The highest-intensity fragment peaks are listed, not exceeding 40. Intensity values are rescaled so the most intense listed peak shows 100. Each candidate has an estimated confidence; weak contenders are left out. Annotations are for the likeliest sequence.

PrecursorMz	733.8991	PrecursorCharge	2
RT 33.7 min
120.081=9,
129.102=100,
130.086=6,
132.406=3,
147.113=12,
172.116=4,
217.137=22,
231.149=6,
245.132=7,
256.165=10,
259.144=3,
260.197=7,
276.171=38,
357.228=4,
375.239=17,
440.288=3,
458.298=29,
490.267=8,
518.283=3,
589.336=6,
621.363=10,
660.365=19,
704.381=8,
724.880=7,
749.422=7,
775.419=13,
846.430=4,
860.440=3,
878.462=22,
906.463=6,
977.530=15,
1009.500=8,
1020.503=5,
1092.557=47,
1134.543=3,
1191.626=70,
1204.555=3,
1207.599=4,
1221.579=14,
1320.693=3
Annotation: 120.08: imm(F), 129.10: y1-H2O, 130.09: y1-NH3, 147.11: y1, 259.14: b2-NH3, 260.20: y2, 276.17: b2, 357.23: b3-H2O, 375.24: b3, 440.29: y4-H2O, 458.30: y4, 490.27: b4, 589.34: b5, 621.36: y5, 660.37: y11^2, 749.42: y6, 846.43: b7, 878.46: y7, 977.53: y8, 1009.50: b8, 1092.56: y9, 1191.63: y10, 1207.60: b10, 1320.69: b11
Hits:
1) FKVDVEQYPTIK, very high, 99%
Mods: none | Chemical formula: C69H107N15O20 | Monoisotopic mass: 1465.7817 Da | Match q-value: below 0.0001 | Precursor neutral mass: 1465.784 Da
Further peaks fit a co-eluting peptide: MLSNNMASVEELK (2+), giving 245.13: b2, 518.28: y4, 704.38: y6, 775.42: y7, 906.46: y8, 1020.50: y9, 1134.54: y10, 1221.58: y11

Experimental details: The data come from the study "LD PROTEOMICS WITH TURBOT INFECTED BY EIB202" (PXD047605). Material from Scophthalmus maximus was analysed. Sample conditions: material: liver lipid droplets; time: 48 hours post-injection; treatment: PBS injection (control). The protease here was trypsin. Acquisition details: instrument Q Exactive HF, fragmentation HCD.